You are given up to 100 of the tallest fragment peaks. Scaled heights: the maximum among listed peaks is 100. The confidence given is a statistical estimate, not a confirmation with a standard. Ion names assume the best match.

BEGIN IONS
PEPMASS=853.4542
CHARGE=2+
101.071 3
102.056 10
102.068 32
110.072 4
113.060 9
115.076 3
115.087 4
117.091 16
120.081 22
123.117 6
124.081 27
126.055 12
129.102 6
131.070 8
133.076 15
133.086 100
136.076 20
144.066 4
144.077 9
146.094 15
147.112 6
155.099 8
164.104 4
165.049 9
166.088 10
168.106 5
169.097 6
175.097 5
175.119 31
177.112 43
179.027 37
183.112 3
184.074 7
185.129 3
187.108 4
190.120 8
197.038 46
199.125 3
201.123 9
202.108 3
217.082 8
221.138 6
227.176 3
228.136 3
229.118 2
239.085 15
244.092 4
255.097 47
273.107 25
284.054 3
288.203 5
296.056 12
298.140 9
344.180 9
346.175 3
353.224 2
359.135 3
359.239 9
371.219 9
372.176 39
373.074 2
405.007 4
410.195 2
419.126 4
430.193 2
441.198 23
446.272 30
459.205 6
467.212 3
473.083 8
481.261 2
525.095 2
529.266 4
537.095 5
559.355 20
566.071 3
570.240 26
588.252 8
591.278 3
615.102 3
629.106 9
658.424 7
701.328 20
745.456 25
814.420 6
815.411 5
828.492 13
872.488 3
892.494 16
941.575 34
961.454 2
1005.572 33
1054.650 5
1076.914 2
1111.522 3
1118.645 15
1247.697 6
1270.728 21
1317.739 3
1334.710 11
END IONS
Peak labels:
  175.119 y1 +R
  288.203 y2 +I
  359.239 y3 +A
  446.272 y4 +S
  559.355 y5 +L
  658.424 y6 +V
  745.456 y7 +S
  892.494 y8 +M[+15.9949]
  1005.572 y9 +L
  1118.645 y10 +I
  1247.697 y11 +E
  144.066 b1 +[+42.0106]-T
  273.107 b2 +E
  372.176 b3 +V
  459.205 b4 +S
  588.252 b5 +E
  701.328 b6 +I
  814.420 b7 +L
  961.454 b8 +M[+15.9949]
  828.492 y8-CH4SO
  941.575 y9-CH4SO
  1270.728 y12-CH4SO
  255.097 b2-H2O
  441.198 b4-H2O
  570.240 b5-H2O
  344.180 a3
  102.056 immonium E
Putative peptide: [+42.0106]-TEVSEILM[+15.9949]SVLSAIR (confidence 99%)
Chemical formula: C73H128N18O26S | Calculated mass: 1704.8968 Da | Precursor error: -1.7 ppm | Share of listed intensity explained: 41% | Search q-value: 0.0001 | From protein: Ubiquitin carboxyl-terminal hydrolase (usp5, Q1MT86) | Position in protein: 2-16 | Species: Danio rerio | Observed mass: 1704.894 Da

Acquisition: The sample was obtained from Danio rerio. The study tests how loss of Opa1, the gene behind autosomal optic atrophy, affects mitochondrial proteins in vivo, using zebrafish opa1 crispant larvae. Heads of opa1 crispant and buffer-injected control larvae at about 123 hours post fertilisation were compared by label-free proteomics. Experimental condition: material: larval heads. The digestion used trypsin. The experiment used Q Exactive as its mass spectrometer. Processing: isotope clusters collapsed and converted to charge 1; other peaks left as measured.